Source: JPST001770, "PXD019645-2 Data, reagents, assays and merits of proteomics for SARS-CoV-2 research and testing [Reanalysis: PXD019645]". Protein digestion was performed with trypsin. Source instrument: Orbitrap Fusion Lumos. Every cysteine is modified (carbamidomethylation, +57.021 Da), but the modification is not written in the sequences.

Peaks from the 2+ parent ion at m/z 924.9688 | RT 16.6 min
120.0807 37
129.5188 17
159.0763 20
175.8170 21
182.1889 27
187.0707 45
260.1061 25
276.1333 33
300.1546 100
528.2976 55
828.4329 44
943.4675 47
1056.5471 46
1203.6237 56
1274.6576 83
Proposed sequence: GELFQAFIDTAQHMLK
Confidence: 99%
Elemental formula: C84H129N21O24S | Bond coverage: 8 of 15 | Observed mass: 1847.923 Da
Fragment assignments:
120.0807 F immonium
159.0763 a2
187.0707 b2
276.1333 int FQ
300.1546 b3
528.2976 y4
828.4329 y7
943.4675 y8
1056.5471 y9
1203.6237 y10
1274.6576 y11